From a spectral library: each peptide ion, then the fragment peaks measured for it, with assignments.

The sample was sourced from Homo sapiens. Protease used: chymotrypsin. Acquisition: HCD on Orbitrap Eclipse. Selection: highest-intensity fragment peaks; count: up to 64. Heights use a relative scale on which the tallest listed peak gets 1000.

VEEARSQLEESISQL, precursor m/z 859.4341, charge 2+
'120.08' '147'
'129.10' '257'
'136.08' '187'
'138.05' '192'
'146.31' '129'
'151.90' '130'
'173.13' '320'
'176.82' '150'
'181.56' '764'
'199.16' '153'
'200.14' '254'
'201.12' '237' "a2"
'216.10' '1000' "int. SQ"
'220.52' '190'
'228.13' '391'
'229.12' '266' "b2"
'229.15' '545'
'242.15' '529' "y2-H2O"
'243.13' '770' "y2-NH3"
'248.31' '167'
'260.16' '331' "y2"
'266.12' '199'
'294.14' '197'
'329.18' '323' "y3-H2O"
'330.17' '507' "a3"
'347.19' '397' "y3"
'410.04' '176'
'469.65' '185'
'504.28' '356'
'510.23' '177'
'586.30' '251'
'621.29' '260' "b11-NH3++"
'800.39' '262' "b7"
'818.39' '327'
'827.94' '249'
'851.43' '254'
'913.46' '237' "b8"
'914.47' '341'
'1042.52' '608' "b9"
'1095.50' '439'
'1171.54' '610' "b10"
'1240.57' '605' "b11-H2O"
'1258.58' '816' "b11"
'1343.67' '987' "y12-NH3"
'1371.69' '665' "b12"
'1372.67' '926'
'1454.73' '611'
'1458.70' '444' "b13"
'1459.70' '550' "b13 M+1"
Match confidence: 99%